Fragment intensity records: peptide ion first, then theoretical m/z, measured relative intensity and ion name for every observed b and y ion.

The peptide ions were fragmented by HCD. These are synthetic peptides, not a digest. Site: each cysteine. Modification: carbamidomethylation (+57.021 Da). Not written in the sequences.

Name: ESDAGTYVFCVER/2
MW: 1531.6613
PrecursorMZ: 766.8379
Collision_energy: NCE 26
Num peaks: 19
175.1190 15 y1
217.0819 5 b2
304.1616 12 y2
332.1089 20 b3
403.1460 8 b4
403.2299 12 y3
460.1674 5 b5
561.2151 8 b6
563.2606 35 y4
710.3290 100 y5
724.2784 4 b7
809.3975 82 y6
823.3469 5 b8
970.4153 3 b9
972.4608 91 y7
1073.5084 35 y8
1130.5299 77 y9
1201.5670 19 y10
1316.5940 14 y11

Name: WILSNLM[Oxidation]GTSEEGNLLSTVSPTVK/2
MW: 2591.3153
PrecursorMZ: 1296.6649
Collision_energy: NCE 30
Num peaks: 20
147.1128 3 y1
246.1812 5 y2
300.1707 59 b2
413.2547 16 b3
444.2816 90 y4
531.3137 100 y5
614.3297 13 b5
630.3821 25 y6
727.4138 10 b6
731.4298 26 y7
818.4618 55 y8
874.4492 5 b7
931.5459 26 y9
1044.6299 11 y10
1158.6729 5 y11
1215.6943 21 y12
1344.7369 20 y13
1473.7795 5 y14
1560.8115 6 y15
1718.8807 6 y17

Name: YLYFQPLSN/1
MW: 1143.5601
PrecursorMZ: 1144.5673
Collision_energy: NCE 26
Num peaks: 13
220.0928 11 y2
277.1547 19 b2
333.1768 4 y3
430.2296 100 y4
440.2180 25 b3
558.2882 12 y5
587.2864 9 b4
705.3566 2 y6
715.3450 17 b5
812.3978 5 b6
868.4199 2 y7
925.4818 6 b7
1012.5139 5 b8

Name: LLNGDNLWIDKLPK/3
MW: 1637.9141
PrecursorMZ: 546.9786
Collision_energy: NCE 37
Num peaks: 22
147.1128 14 y1
227.1754 18 b2
244.1656 100 y2
341.2183 2 b3
357.2496 13 y3
485.3446 17 y4
506.8131 2 y8²⁺
513.2667 2 b5
563.8346 3 y9²⁺
600.3715 20 y5
621.3481 2 y10²⁺
627.3097 3 b6
649.8588 4 y11²⁺
706.8802 6 y12²⁺
713.4556 26 y6
740.3937 2 b7
763.4223 1 y13²⁺
899.5349 25 y7
1012.6190 5 y8
1126.6619 3 y9
1282.6790 1 b11
1298.7103 1 y11

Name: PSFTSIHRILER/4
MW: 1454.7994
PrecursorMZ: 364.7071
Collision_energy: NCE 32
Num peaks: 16
175.1190 65 y1
185.0921 12 b2
275.1681 11 y6³⁺
304.1616 7 y2
332.1605 3 b3
343.7190 12 y5²⁺
412.2485 84 y6²⁺
417.2456 11 y3
433.2082 3 b4
468.7905 22 y7²⁺
512.3065 57 y8²⁺
520.2402 2 b5
530.3297 23 y4
562.8304 100 y9²⁺
636.3646 10 y10²⁺
686.4308 2 y5

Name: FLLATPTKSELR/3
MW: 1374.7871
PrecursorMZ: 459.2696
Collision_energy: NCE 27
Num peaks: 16
175.1190 2 y1
261.1598 20 b2
288.2030 10 y2
367.2138 2 y6²⁺
374.2438 2 b3
415.7402 41 y7²⁺
466.2640 25 y8²⁺
501.7826 17 y9²⁺
504.2776 6 y4
558.3246 100 y10²⁺
614.8666 21 y11²⁺
632.3726 4 y5
733.4203 4 y6
830.4730 27 y7
931.5208 4 y8
1002.5579 3 y9

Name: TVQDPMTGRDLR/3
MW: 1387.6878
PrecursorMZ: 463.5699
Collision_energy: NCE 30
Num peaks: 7
175.1190 5 y1
201.1234 12 b2
288.2030 55 y2
473.2504 100 y8²⁺
530.7639 9 y9²⁺
594.7932 54 y10²⁺
644.3273 4 y11²⁺